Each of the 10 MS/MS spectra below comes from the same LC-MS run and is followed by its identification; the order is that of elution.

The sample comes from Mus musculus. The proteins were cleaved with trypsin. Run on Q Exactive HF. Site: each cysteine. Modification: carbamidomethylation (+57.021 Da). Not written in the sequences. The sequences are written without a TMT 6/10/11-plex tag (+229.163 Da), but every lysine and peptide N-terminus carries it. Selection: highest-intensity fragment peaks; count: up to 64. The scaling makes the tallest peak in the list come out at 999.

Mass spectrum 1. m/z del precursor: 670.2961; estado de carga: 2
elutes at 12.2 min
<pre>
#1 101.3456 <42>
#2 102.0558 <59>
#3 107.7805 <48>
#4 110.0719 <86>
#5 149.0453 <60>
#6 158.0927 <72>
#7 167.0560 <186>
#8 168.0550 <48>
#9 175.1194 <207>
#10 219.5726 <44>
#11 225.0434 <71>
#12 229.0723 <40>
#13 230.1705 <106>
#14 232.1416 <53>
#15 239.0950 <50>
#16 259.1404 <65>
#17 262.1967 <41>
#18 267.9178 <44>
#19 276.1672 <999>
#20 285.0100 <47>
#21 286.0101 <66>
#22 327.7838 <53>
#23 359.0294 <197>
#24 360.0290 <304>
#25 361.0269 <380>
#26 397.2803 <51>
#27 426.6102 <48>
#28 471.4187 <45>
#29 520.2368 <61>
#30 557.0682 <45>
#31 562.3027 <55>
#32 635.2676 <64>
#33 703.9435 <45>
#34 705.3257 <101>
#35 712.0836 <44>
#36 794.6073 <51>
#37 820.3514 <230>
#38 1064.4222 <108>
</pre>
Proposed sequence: GSSEDDEDTR
Estimated probability: 90%
Theoretical neutral mass: 1338.5738 Da
Bond coverage: 4 of 9
Explained peaks:
276.1672	y2
820.3514	b6
175.1194	y1
1064.4222	b8
230.1705	intact tag
705.3257	b5
158.0927	y1-NH3
259.1404	y2-NH3
635.2676	y5
520.2368	y4
102.0558	imm. E

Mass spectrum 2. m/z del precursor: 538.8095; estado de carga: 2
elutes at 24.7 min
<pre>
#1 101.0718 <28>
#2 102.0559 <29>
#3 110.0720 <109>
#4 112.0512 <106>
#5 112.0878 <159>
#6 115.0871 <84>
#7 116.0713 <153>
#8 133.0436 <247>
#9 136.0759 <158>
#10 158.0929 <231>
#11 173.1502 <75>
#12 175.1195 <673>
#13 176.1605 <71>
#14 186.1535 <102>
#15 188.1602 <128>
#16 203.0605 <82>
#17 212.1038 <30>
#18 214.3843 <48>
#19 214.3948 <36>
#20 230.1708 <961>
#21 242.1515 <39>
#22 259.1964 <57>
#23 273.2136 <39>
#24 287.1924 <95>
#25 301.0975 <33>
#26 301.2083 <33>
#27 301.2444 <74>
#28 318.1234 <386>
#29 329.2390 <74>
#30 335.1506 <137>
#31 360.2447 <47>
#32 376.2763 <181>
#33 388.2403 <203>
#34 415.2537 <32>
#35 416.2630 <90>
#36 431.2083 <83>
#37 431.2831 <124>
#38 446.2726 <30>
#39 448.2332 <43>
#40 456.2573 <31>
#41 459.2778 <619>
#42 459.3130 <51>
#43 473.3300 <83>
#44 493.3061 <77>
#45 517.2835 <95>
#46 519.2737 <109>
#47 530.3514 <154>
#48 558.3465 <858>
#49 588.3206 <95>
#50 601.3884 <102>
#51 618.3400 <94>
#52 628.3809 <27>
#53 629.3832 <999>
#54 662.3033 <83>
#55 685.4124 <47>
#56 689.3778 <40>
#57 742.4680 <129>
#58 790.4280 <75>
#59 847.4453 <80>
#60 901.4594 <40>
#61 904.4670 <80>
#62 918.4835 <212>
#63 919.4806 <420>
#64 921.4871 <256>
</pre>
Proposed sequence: GTAVAICR
Estimated probability: 99%
Theoretical neutral mass: 1075.6011 Da
Bond coverage: 7 of 7
Explained peaks:
629.3832	b5
230.1708	intact tag
558.3465	b4
175.1195	y1
459.2778	b3
318.1234	y2-NH3
133.0436	imm. C(cam)
158.0929	y1-NH3
388.2403	b2
112.0878	imm. R-NH3
530.3514	a4
335.1506	y2
742.4680	b6
431.2831	a3
519.2737	y4
601.3884	a5
287.1924	b1
618.3400	y5
431.2083	y3-NH3
790.4280	y7
259.1964	a1
360.2447	a2
448.2332	y3
689.3778	y6
242.1515	int(AVA)

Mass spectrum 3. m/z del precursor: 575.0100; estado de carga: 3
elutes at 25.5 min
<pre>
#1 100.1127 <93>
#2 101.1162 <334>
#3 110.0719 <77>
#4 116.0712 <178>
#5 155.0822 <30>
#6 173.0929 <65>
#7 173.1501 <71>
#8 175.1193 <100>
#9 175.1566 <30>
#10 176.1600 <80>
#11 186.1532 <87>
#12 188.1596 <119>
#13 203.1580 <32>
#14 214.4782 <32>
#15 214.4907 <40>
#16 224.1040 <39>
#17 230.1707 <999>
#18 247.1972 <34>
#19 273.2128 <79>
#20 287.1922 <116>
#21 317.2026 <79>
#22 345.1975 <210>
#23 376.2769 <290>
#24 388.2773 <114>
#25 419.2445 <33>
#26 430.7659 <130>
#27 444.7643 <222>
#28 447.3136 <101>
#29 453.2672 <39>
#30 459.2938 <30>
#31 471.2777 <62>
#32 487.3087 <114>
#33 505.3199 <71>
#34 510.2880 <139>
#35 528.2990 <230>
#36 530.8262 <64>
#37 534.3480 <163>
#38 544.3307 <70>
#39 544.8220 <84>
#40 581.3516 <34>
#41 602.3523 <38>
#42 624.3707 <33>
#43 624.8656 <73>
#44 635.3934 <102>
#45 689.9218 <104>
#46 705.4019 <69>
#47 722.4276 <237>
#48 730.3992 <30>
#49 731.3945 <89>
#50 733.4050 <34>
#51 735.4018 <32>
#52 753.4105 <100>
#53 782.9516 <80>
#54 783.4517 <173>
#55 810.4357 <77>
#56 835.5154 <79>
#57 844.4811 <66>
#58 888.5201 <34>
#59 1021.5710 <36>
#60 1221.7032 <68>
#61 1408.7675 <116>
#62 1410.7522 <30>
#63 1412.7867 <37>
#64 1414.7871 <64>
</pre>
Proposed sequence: DGKEISTSAK
Estimated probability: 90%
Theoretical neutral mass: 1722.0132 Da
Bond coverage: 7 of 9
Explained peaks:
230.1707	intact tag
376.2769	y1
722.4276	y5
444.7643	b4(2+)
345.1975	b1
534.3480	y3
689.9218	y9(2+)
635.3934	y4
447.3136	y2
544.8220	b6(2+)
317.2026	a1
835.5154	y6
544.3307	int(GKE)
705.4019	y5-NH3
888.5201	b4

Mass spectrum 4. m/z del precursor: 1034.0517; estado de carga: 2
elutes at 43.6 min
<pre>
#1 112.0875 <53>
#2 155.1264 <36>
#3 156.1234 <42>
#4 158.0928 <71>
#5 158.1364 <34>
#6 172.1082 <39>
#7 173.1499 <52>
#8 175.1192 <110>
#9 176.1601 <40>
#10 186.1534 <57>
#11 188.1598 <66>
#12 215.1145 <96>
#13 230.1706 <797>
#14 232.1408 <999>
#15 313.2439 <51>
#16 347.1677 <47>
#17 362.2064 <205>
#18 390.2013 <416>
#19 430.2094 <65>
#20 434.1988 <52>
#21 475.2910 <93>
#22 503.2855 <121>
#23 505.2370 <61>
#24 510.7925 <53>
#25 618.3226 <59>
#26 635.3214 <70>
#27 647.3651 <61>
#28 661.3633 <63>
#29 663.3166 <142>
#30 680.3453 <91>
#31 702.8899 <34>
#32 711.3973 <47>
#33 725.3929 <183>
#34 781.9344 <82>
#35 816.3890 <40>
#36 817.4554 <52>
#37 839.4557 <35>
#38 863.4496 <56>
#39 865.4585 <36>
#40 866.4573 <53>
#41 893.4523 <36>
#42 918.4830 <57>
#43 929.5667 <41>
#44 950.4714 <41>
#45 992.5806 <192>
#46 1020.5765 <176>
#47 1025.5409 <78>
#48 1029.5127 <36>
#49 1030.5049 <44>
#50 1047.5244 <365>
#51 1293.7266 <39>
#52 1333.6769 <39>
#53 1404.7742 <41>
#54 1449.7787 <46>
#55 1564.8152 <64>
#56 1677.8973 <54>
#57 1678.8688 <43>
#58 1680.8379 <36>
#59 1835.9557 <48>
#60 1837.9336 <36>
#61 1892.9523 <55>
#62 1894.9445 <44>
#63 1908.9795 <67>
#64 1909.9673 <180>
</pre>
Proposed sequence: CICKPGFQLASDGR
Estimated probability: 99%
Theoretical neutral mass: 2066.0807 Da
Bond coverage: 13 of 13
Explained peaks:
232.1408	y2
230.1706	intact tag
390.2013	b1
1047.5244	y10
362.2064	a1
992.5806	a4
725.3929	b8(2+)
1020.5765	b4
663.3166	b3
503.2855	b2
175.1192	y1
215.1145	y2-NH3
475.2910	a2
781.9344	b9(2+)
1025.5409	precursor-NH3(2+)
158.0928	y1-NH3
635.3214	a3
430.2094	int(PGFQ)
1564.8152	y12
661.3633	b7(2+)
505.2370	y5
618.3226	y6
918.4830	b12(2+)
1677.8973	y13
112.0875	imm. R-NH3
434.1988	y4
817.4554	b10(2+)
1835.9557	b12
347.1677	y3
1449.7787	b8
1030.5049	y10-NH3
950.4714	y9
1404.7742	y11
893.4523	y8
1029.5127	y10-H2O
839.4557	y13(2+)
702.8899	y11(2+)

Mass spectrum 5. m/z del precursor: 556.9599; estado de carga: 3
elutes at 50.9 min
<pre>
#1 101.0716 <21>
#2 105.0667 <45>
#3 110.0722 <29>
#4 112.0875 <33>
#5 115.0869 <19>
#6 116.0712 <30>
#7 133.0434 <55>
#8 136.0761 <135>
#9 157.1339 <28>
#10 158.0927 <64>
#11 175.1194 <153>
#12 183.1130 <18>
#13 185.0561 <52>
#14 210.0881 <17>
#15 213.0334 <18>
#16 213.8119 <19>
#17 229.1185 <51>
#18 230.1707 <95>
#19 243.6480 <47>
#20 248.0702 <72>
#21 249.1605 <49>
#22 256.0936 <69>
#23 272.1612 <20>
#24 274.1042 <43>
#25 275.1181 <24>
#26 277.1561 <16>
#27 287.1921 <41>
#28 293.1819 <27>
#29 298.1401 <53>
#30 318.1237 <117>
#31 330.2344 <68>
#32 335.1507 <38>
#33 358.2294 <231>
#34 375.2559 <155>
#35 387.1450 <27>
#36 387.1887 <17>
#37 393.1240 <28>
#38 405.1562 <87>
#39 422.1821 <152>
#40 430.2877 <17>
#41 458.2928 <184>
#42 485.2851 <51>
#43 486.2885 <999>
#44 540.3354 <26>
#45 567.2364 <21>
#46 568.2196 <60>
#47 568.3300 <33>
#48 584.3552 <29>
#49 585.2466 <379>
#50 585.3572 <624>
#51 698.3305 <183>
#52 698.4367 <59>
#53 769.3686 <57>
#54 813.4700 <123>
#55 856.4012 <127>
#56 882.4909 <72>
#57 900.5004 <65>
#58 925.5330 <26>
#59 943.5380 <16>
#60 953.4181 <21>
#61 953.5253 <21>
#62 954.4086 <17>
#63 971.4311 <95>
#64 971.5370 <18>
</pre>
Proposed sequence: GAQVLDSAIYSCR
Estimated probability: 99%
Theoretical neutral mass: 1667.8504 Da
Bond coverage: 12 of 12
Explained peaks:
486.2885	b3
585.3572	b4
585.2466	y4
358.2294	b2
458.2928	a3
698.3305	y5
175.1194	y1
422.1821	y3
136.0761	imm. Y
856.4012	y7
813.4700	b6
318.1237	y2-NH3
230.1707	intact tag
971.4311	y8
405.1562	y3-NH3
882.4909	b7-H2O
248.0702	int(SC)
256.0936	int(DSA-H2O)
330.2344	a2
900.5004	b7
158.0927	y1-NH3
568.2196	y4-NH3
698.4367	b5
769.3686	y6
133.0434	imm. C(cam)
229.1185	int(LD)
249.1605	int(IY-CO)
274.1042	int(DSA)
287.1921	b1
335.1507	y2
112.0875	imm. R-NH3
568.3300	b4-NH3
567.2364	y4-H2O
953.5253	b8-H2O
101.0716	imm. Q
953.4181	y8-H2O
272.1612	int(SAI)
971.5370	b8
387.1887	int(LDSA)
954.4086	y8-NH3
277.1561	int(IY)
943.5380	a8

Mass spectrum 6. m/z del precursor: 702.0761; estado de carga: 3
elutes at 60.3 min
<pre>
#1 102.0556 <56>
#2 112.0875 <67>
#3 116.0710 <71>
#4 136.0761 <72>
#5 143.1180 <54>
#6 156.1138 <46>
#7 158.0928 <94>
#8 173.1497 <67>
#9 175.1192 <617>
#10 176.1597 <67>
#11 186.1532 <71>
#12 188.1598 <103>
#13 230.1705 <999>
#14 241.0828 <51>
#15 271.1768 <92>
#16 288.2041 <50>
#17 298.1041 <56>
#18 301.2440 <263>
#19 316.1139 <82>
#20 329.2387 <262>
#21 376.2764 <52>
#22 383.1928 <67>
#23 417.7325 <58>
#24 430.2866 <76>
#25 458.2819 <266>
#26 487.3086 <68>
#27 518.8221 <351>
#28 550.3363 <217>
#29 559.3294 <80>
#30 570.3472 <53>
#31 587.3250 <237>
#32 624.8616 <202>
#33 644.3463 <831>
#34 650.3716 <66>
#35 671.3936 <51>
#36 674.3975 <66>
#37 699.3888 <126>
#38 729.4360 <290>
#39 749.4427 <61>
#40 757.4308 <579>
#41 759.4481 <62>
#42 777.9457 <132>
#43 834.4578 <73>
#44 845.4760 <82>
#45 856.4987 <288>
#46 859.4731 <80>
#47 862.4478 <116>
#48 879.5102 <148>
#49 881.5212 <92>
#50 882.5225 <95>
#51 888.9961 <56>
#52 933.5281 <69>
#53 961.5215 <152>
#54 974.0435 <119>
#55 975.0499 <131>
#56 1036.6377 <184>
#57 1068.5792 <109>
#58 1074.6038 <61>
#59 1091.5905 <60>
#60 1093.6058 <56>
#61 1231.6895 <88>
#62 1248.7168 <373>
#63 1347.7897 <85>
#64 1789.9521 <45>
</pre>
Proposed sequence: VEEGIVPDKEYVLR
Estimated probability: 99%
Theoretical neutral mass: 2103.1982 Da
Bond coverage: 11 of 13
Explained peaks:
230.1705	intact tag
644.3463	b4
175.1192	y1
757.4308	b5
1248.7168	y8
518.8221	y6(2+)
729.4360	a5
856.4987	b6
458.2819	b2
301.2440	a1
329.2387	b1
587.3250	b3
550.3363	y4
624.8616	y8(2+)
1036.6377	y6
961.5215	int(PDKEYV)
777.9457	b10(2+)
699.3888	int(PDKE)
862.4478	int(PDKEY)
1068.5792	b8
158.0928	y1-NH3
271.1768	y2-NH3
1231.6895	y8-NH3
1347.7897	y9
316.1139	int(EEG)
559.3294	a3
859.4731	b11(2+)
430.2866	a2
136.0761	imm. Y
487.3086	int(KE)
112.0875	imm. R-NH3
650.3716	int(KEY)
674.3975	y9(2+)
759.4481	y11(2+)
749.4427	int(KEYV)
102.0556	imm. E
298.1041	int(EEG-H2O)
570.3472	int(PDK)
288.2041	y2

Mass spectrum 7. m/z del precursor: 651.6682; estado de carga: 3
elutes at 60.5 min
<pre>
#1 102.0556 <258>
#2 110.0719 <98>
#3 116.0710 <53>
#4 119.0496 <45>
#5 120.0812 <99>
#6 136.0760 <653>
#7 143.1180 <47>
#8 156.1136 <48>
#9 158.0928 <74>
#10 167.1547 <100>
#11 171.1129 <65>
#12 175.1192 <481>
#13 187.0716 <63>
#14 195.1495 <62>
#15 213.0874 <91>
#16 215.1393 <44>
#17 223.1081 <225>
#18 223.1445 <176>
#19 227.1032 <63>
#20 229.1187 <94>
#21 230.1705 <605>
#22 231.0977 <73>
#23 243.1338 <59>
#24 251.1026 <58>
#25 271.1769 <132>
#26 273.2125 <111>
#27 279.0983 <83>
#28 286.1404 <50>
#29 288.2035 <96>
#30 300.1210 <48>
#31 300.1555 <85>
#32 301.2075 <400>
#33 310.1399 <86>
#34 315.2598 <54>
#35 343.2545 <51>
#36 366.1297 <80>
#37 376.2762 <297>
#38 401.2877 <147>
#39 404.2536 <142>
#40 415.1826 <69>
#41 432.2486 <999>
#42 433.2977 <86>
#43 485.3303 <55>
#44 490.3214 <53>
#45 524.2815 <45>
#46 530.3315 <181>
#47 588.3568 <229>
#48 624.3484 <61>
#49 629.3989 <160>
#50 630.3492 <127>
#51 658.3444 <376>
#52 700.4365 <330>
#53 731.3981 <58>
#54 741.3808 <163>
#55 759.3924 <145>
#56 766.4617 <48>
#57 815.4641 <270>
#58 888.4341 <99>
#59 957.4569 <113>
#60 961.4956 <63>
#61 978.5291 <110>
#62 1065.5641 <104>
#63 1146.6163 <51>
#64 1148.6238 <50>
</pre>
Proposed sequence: AMPETESYDAVEIIR
Estimated probability: 99%
Theoretical neutral mass: 1951.9764 Da
Bond coverage: 13 of 14
Explained peaks:
432.2486	b2
136.0760	imm. Y
230.1705	intact tag
175.1192	y1
301.2075	b1
658.3444	b4
700.4365	y6
815.4641	y7
102.0556	imm. E
223.1081	int(SY-CO)
530.3315	y4
741.3808	b5-H2O
629.3989	y5
401.2877	y3
759.3924	b5
404.2536	a2
271.1769	y2-NH3
630.3492	a4
957.4569	b7-H2O
273.2125	a1
978.5291	y8
1065.5641	y9
888.4341	b6
288.2035	y2
229.1187	int(VE)
213.0874	int(ET-H2O)
300.1555	int(AVE)
279.0983	int(YD)
366.1297	int(SYD)
158.0928	y1-NH3
231.0977	int(ET)
415.1826	int(DAVE)
171.1129	int(AV)
961.4956	y8-NH3
227.1032	int(PE)
187.0716	int(DA)
243.1338	int(EI)
251.1026	int(SY)
731.3981	a5
286.1404	int(DAV)
143.1180	int(AV-CO)
524.2815	y9-H2O(2+)
215.1393	int(EI-CO)

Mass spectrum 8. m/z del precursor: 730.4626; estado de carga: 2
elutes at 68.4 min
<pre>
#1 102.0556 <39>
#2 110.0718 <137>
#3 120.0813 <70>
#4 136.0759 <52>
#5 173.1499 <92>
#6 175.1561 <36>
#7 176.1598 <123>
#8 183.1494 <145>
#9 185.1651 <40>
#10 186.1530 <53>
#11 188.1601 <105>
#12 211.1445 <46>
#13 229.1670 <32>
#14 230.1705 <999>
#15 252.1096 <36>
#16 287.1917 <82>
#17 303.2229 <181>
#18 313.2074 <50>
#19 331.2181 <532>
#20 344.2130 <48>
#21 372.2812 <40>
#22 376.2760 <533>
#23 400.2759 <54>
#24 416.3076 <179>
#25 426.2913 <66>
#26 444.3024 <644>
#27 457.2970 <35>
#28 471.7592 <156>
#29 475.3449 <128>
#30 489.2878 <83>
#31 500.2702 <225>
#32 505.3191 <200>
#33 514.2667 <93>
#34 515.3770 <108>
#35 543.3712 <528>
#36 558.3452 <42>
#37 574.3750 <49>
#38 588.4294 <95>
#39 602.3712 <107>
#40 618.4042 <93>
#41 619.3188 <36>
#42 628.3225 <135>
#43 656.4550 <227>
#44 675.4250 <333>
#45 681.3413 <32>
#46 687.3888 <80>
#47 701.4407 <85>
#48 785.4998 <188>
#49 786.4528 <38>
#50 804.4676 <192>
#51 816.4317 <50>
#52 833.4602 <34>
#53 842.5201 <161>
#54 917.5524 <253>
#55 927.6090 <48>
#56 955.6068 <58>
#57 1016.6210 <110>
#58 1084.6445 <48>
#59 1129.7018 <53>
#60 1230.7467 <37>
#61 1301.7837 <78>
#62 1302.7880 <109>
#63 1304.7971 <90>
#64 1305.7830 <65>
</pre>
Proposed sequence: TLVLEGLEK
Estimated probability: 99%
Theoretical neutral mass: 1458.9063 Da
Bond coverage: 8 of 8
Explained peaks:
230.1705	intact tag
444.3024	b2
376.2760	y1
331.2181	b1
543.3712	b3
675.4250	y4
917.5524	y6
656.4550	b4
505.3191	y2
804.4676	y5
785.4998	b5
303.2229	a1
416.3076	a2
842.5201	b6
1016.6210	y7
515.3770	a3
618.4042	y3
426.2913	b2-H2O
955.6068	b7
1129.7018	y8
927.6090	a7
1084.6445	b8
102.0556	imm. E
786.4528	y5-H2O

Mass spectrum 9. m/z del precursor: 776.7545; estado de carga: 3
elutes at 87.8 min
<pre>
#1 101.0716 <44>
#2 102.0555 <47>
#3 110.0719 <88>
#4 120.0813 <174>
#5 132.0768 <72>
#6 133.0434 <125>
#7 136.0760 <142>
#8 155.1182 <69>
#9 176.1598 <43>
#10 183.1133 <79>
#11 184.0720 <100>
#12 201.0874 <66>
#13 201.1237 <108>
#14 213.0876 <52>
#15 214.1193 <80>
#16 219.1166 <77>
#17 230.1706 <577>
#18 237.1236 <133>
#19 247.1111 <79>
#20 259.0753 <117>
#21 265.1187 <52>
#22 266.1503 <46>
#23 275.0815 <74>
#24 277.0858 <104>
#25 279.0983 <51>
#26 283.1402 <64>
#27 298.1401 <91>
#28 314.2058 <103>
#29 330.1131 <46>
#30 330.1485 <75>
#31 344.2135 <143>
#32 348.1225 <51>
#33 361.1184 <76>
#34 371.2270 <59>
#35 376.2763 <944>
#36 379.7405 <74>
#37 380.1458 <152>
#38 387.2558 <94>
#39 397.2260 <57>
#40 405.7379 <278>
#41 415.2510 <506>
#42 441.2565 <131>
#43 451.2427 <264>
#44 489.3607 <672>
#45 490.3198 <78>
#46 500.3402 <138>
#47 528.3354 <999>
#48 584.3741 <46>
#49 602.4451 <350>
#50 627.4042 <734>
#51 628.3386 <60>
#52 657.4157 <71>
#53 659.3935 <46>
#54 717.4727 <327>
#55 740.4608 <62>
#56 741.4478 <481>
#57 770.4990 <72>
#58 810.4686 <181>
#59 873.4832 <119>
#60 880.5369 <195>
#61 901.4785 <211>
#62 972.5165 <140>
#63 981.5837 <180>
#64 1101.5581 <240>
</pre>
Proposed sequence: NAIVNCAEM[Oxidation]VTYDIIK
Estimated probability: 99%
Theoretical neutral mass: 2327.2271 Da
Bond coverage: 14 of 15
Explained peaks:
528.3354	b3
376.2763	y1
627.4042	b4
489.3607	y2
230.1706	intact tag
415.2510	b2
741.4478	b5
602.4451	y3
717.4727	y4
1101.5581	b8
901.4785	b6
880.5369	y5
981.5837	y6
380.1458	int(TYD)
344.2135	b1
136.0760	imm. Y
972.5165	b7
500.3402	a3
237.1236	int(TY-CO)
133.0434	imm. C(cam)
873.4832	a6
259.0753	int(EM[Oxidation]-H2O)
201.1237	int(VT)
277.0858	int(EM[Oxidation])
387.2558	a2
214.1193	int(VN)
247.1111	int(M[Oxidation]V)
183.1133	int(VT-H2O)
219.1166	int(M[Oxidation]V-CO)
361.1184	int(CAE)
275.0815	int(NC)
201.0874	int(AE)
265.1187	int(TY)
279.0983	int(YD)
348.1225	int(AEM[Oxidation])
102.0555	imm. E
330.1131	int(AEM[Oxidation]-H2O)

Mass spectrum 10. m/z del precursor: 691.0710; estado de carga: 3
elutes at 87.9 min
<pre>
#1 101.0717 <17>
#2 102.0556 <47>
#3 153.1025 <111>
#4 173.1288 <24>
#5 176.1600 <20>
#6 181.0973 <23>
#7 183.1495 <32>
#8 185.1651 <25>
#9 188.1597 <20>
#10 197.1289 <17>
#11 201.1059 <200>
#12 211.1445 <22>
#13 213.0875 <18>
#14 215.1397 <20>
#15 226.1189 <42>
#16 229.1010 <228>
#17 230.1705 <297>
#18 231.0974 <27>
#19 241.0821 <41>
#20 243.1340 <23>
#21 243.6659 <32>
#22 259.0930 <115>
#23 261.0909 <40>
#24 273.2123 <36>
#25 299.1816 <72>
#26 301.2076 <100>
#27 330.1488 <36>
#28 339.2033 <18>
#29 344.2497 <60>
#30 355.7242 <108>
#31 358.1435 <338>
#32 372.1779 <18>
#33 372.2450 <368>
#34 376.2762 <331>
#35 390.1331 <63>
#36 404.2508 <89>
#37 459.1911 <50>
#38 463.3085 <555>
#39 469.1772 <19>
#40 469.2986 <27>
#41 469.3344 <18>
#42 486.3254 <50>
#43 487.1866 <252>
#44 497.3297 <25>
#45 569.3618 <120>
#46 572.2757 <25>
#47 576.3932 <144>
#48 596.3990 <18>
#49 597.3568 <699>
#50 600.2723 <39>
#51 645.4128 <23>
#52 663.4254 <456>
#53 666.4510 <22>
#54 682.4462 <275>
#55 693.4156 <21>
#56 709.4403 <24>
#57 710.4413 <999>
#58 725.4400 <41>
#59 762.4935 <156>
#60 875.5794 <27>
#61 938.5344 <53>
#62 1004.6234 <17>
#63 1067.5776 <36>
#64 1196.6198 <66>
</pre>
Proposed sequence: AAPQLPMEELVSLSK
Estimated probability: 99%
Theoretical neutral mass: 2070.1801 Da
Bond coverage: 13 of 14
Explained peaks:
710.4413	b5
597.3568	b4
463.3085	y2
663.4254	y4
372.2450	b2
358.1435	int(PME)
376.2762	y1
230.1705	intact tag
682.4462	a5
487.1866	int(PMEE)
229.1010	int(PM)
201.1059	int(PM-CO)
762.4935	y5
576.3932	y3
569.3618	a4
259.0930	int(EE)
301.2076	b1
1196.6198	b9
390.1331	int(MEE)
344.2497	a2
938.5344	b7
102.0556	imm. E
226.1189	int(PQ)
241.0821	int(EE-H2O)
261.0909	int(ME)
600.2723	int(PMEEL)
1067.5776	b8
273.2123	a1
183.1495	int(LP-CO)
875.5794	y6
231.0974	int(EE-CO)
469.2986	b3
243.1340	int(EL)
645.4128	y4-H2O
211.1445	int(LP)
693.4156	b5-NH3
215.1397	int(EL-CO)
339.2033	int(PQL)
372.1779	int(EEL)
1004.6234	y7
101.0717	imm. Q